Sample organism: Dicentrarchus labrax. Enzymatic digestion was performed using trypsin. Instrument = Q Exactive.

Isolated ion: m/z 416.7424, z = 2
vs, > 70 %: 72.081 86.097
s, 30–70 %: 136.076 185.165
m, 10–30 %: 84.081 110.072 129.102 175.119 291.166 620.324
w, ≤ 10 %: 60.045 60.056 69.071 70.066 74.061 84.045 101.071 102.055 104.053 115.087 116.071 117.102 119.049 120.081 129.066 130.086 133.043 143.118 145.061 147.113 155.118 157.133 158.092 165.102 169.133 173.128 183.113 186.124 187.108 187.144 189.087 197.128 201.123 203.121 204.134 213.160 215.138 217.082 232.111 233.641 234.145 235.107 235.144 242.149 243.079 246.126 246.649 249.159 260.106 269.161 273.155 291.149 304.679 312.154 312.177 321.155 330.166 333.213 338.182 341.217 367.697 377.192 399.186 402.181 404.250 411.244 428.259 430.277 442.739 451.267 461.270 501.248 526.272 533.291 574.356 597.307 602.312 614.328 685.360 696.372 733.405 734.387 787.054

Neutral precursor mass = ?
Computed: 831.470 Da. Method: (m/z − 1.00728) × 2.

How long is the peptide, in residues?
Its length is 8 residues.

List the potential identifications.
1. VISELSGK	99%

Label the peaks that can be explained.
immonium S at 60.045, immonium V at 72.081, immonium E-H2O at 84.045, immonium K-NH3 at 84.081, immonium L/I at 86.097, immonium E at 102.055, y1-H2O+ at 129.102, y1-NH3+ at 130.086, internal SG at 145.061, y1+ at 147.113, internal IS-CO at 173.128, internal IS-H2O at 183.113, a2+ at 185.165, y2-H2O+ at 186.124, y2-NH3+ at 187.108, internal SE-CO at 189.087, internal IS at 201.123, y2+ at 204.134, b2+ at 213.160, internal SE at 217.082, y3-H2O+ at 273.155, y3+ at 291.166, internal ISE-H2O at 312.154, internal ISE at 330.166, y4+ at 404.250, y5+ at 533.291, y6-H2O+ at 602.312, y6+ at 620.324, y7+ at 733.405